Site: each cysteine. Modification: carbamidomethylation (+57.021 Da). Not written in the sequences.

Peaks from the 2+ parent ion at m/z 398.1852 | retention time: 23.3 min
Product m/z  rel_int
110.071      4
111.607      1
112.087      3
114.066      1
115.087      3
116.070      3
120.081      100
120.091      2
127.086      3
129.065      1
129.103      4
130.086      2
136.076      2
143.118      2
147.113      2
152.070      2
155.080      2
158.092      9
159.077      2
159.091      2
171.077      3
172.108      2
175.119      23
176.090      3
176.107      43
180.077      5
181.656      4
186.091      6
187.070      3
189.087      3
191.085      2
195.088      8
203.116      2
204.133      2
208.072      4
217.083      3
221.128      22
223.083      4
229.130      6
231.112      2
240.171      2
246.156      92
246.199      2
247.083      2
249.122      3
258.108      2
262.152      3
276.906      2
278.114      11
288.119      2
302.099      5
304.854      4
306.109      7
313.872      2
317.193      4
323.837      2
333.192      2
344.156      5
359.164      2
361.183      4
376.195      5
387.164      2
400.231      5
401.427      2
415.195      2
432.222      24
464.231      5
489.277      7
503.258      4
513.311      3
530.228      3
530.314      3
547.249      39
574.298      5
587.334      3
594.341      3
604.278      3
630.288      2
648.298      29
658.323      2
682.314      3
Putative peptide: FTDADAR
Chance of being right: 99%
Formula: C33H50N10O13; Monoisotopic mass: 794.3559 Da; Mass error: -0.0 ppm; Intensity explained: 63%; Backbone bonds with an ion: 6 of 6; Protein: Putative quercetin 2,3-dioxygenase Rv0181c (Rv0181c, P9WI85); Protein positions: 214-220; Organism: Mycobacterium tuberculosis; Neutral mass: 794.356 Da
Interpreted peaks:
175.119: y1
246.156: y2
361.183: y3
432.222: y4
547.249: y5
648.298: y6
249.122: b2
158.092: y1-NH3
229.130: y2-NH3
344.156: y3-NH3
415.195: y4-NH3
530.228: y5-NH3
630.288: y6-H2O
231.112: b2-H2O
221.128: a2
159.077: int. DA-CO
187.070: int. DA
189.087: int. TD-CO
217.083: int. TD
258.108: int. ADA
288.119: int. TDA
302.099: int. DAD
112.087: imm. R-NH3
120.081: imm. F

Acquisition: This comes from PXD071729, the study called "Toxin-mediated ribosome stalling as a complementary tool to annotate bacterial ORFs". Material from Mycobacterium tuberculosis H37Rv was analysed. Protein cleavage by trypsin. Instrument | Orbitrap Eclipse.